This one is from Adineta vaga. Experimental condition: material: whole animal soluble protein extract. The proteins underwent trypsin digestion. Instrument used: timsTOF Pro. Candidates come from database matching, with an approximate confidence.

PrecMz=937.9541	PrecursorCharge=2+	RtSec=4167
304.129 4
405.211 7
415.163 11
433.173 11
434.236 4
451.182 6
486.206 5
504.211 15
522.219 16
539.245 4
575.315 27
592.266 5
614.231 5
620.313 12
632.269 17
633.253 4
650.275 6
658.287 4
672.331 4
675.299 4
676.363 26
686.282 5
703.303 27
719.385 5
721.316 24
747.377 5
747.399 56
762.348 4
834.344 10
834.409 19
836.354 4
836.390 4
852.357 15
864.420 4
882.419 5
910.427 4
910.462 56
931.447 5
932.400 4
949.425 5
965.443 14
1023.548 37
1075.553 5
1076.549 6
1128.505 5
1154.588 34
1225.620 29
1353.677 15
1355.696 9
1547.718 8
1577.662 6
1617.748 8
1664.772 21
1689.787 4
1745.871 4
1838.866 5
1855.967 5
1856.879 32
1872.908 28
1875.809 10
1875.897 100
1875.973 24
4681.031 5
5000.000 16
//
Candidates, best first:
- EYGTAQAMLYATGLTER	99%
Backbone bonds with an ion: 10 of 16; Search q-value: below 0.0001; From protein: dihydroxy-acid dehydratase (IlvD, A0A4Y5R903); Protein positions: 15-31; Neutral mass: 1873.894 Da
Annotation: y(3) 405.211, y(5) 575.315, y(6) 676.363, y(7) 747.399, y(8) 910.462, y(9) 1023.548, y(10) 1154.588, y(11) 1225.620, y(12) 1353.677, b(4) 451.182, b(5) 522.219, b(6) 650.275, b(7) 721.316, b(8) 852.357, b(9) 965.443, b(10) 1128.505, y(16)-18^2 864.420, b(4)-18 433.173, b(5)-18 504.211, b(6)-18 632.269, b(6)-17 633.253, b(7)-18 703.303, b(8)-18 834.344